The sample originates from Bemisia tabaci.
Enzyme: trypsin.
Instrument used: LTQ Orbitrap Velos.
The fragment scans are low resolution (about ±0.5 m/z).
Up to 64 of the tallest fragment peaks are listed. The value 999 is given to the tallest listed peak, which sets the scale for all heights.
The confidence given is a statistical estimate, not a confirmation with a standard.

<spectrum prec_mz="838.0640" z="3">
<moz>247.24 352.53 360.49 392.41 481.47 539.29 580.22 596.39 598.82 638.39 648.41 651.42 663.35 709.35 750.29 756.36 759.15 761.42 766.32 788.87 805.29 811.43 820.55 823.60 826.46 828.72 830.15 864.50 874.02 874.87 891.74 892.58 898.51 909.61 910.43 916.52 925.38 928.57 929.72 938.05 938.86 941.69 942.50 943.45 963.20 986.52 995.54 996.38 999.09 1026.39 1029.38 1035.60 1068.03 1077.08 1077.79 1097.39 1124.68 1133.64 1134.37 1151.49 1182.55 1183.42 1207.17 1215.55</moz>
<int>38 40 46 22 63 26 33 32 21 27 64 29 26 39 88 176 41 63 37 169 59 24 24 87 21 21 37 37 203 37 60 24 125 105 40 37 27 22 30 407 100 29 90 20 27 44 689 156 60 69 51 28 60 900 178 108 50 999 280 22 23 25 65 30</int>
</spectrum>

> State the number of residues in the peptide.
A total of 23 residues.

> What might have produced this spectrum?
VFLYDGATETC[Methylthio]DLISELGSPAHK
Match confidence: confident, 99%
Alternative assignments: none close

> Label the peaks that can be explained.
1133.64 is y21^2+; 1077.08 is y20^2+; 995.54 is y19^2+; 938.05 is y18^2+; 874.02 is y16^2+; 756.36 is y21^3+; 1097.39 is b10; 909.61 is y17^2+; 823.60 is y15^2+; 1207.17 is y22^2+; 759.15 is y14^2+; 709.35 is y7; 247.24 is b2; 766.32 is b7; 596.39 is y6; 925.38 is y9; 638.39 is b5; 539.29 is y5